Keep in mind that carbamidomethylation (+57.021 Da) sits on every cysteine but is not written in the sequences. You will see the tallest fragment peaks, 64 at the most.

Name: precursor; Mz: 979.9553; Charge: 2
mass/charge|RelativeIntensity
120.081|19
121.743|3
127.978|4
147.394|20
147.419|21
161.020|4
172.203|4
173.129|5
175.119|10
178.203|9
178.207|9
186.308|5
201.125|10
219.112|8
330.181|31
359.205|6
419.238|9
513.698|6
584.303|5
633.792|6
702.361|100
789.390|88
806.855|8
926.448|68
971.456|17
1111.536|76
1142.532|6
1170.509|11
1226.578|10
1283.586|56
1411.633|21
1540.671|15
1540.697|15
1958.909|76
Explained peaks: {"175.12": "y1 +R", "419.24": "y3 +ML", "702.36": "y6 +PGE", "789.39": "y7 +S", "926.45": "y8 +H", "1111.54": "y10 +GQ", "1226.58": "y11 +D", "1283.59": "y12 +G", "201.13": "b2 +VT", "1170.51": "b11", "1411.63": "b14 +SPG", "1540.67": "b15 +E", "633.79": "y12-NH3(2+)", "330.18": "b3-H2O", "173.13": "a2", "1142.53": "a11", "971.46": "precursor-NH3(2+)", "1958.91": "precursor", "219.11": "FA internal", "120.08": "F immonium"}
Candidate: VTFAEQGDGQHSPGEMLR
Posterior probability: 99%
Calculated mass: 1957.8952 Da; Explained intensity: 84%; Backbone bonds with an ion: 10 of 17; Neutral mass: 1957.896 Da

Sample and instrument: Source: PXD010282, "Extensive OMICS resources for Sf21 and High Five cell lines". Organisms in this study: Spodoptera frugiperda and Trichoplusia ni. Experimental condition: strain: High Five; material: cells; extract: tryptic peptides, high pH reversed-phase prefractionated; method: MaxQuant Andromeda peak list, HCD FTMS. The digest was prepared with trypsin. Fragments with a clear isotope pattern were recalculated as singly charged ions.